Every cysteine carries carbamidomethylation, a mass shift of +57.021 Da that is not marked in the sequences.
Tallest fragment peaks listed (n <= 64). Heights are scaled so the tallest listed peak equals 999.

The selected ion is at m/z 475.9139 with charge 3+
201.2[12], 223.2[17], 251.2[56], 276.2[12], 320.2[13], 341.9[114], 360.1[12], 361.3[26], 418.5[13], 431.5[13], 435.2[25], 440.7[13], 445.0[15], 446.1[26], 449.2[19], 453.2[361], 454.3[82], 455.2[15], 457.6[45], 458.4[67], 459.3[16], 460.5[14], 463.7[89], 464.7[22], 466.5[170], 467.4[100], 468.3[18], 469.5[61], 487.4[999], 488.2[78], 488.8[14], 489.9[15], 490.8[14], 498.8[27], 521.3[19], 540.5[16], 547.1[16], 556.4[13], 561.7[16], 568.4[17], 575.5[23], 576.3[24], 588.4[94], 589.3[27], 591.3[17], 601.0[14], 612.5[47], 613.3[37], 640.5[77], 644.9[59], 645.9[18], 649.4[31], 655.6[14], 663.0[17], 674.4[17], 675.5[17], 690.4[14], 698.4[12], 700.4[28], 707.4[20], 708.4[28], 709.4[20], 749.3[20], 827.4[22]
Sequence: HLSDLREEVAEK 99%
Monoisotopic mass: 1424.7260 Da
Mass error: -4.3 ppm
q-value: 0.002
Measured neutral mass: 1424.720 Da
Matched peaks:
m/z 251.2: b2
m/z 435.2: b4-H2O
m/z 446.1: y4
m/z 453.2: b4
m/z 454.3: b4 isotope
m/z 487.4: y8++
m/z 588.4: y10++
m/z 640.5: b11++
m/z 644.9: y11++

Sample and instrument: This one is from Magallana gigas. Conditions of this sample: material: gill mitochondria; extract: phosphoprotein-enriched mitochondrial proteins. The sample was digested using trypsin. Fragments were measured at unit resolution, so match them within 0.5 m/z.